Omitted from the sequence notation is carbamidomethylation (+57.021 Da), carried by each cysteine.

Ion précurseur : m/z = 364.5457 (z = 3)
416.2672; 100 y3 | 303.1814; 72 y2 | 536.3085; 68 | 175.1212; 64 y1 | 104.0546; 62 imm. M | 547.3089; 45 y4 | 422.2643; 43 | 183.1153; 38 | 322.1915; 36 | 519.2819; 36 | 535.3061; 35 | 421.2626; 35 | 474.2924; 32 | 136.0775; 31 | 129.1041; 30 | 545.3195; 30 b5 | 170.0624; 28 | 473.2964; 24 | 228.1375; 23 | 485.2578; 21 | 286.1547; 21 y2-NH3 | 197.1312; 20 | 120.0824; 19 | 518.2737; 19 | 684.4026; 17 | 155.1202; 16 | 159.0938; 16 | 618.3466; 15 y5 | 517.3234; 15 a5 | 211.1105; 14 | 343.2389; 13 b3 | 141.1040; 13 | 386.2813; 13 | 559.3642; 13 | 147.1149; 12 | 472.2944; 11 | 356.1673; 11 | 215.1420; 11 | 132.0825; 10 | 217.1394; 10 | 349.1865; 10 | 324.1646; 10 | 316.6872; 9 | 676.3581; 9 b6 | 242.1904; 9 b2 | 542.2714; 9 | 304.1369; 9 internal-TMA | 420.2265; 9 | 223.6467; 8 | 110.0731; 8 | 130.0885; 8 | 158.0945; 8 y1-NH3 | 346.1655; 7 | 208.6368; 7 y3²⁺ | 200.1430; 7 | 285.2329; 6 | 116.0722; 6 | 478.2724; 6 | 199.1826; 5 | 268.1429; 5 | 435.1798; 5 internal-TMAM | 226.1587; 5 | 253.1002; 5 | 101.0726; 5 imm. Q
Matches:
1. KITMAMIQR 99%
Monoisotopic mass: 1090.5991 Da | Mass error: +14.8 ppm | Explained intensity: 37% | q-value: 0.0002 | Protein match: Protein translocase subunit SecA (secA, A0AAW9JZ44) | Position in protein: 627-635 | Protein's organism: Carnobacterium maltaromaticum | Residues the ladder does not order: K1-I2

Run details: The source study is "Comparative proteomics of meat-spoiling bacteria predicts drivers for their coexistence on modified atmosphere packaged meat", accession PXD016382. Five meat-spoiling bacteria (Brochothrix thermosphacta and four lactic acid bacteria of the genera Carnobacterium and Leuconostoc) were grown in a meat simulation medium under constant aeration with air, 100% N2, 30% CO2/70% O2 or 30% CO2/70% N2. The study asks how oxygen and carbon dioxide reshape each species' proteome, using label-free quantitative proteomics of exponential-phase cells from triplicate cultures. Peptides were produced with trypsin as the protease. The instrument was Q Exactive HF-X, and the fragmentation method was HCD.